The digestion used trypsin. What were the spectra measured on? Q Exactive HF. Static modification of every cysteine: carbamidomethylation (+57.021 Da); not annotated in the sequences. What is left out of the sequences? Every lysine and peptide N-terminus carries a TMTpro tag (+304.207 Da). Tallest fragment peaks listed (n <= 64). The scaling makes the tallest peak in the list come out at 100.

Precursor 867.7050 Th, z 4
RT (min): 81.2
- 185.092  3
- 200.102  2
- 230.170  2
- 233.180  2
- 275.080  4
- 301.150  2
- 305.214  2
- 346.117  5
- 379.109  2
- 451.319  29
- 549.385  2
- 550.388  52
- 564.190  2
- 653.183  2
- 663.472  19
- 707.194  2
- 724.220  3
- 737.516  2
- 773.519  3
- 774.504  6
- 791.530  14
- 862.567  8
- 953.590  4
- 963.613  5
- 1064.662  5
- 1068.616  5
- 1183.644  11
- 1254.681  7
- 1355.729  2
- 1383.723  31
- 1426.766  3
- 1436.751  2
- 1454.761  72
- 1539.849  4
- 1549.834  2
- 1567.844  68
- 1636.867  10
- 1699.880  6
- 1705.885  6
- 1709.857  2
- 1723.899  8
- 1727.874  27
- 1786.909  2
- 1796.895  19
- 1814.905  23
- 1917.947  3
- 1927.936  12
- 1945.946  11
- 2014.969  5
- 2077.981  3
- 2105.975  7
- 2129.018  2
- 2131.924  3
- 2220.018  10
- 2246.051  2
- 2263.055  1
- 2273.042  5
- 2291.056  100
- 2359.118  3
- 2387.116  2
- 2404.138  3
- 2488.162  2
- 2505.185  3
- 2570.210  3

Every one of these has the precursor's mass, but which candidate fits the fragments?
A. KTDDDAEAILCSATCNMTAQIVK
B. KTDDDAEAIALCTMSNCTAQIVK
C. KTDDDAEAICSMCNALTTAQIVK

It is C, KTDDDAEAICSMCNALTTAQIVK. Matches among the b and y ions: 15 for A, 15 for B and 23 for C.

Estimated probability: 99%
Matched peaks:
200.102	int AQ
275.080	int CN
301.150	int TAQ
305.214	whole tag
346.117	int CNA
379.109	int CSM
451.319	y1
550.388	y2
663.472	y3
737.516	b1
773.519	y4-H2O
774.504	y4-NH3
791.530	y4
862.567	y5
953.590	b3
963.613	y6
1064.662	y7
1068.616	b4
1183.644	b5
1254.681	b6
1355.729	a7
1383.723	b7
1426.766	a8
1436.751	b8-H2O
1454.761	b8
1539.849	a9
1549.834	b9-H2O
1567.844	b9
1636.867	y12-NH3
1699.880	a10
1709.857	b10-H2O
1723.899	y13-NH3
1727.874	b10
1786.909	a11
1796.895	b11-H2O
1814.905	b11
1917.947	a12
1927.936	b12-H2O
1945.946	b12
2077.981	a13
2105.975	b13
2220.018	b14
2263.055	a15
2273.042	b15-H2O
2291.056	b15
2387.116	b16-NH3
2404.138	b16
2488.162	b17-NH3
2505.185	b17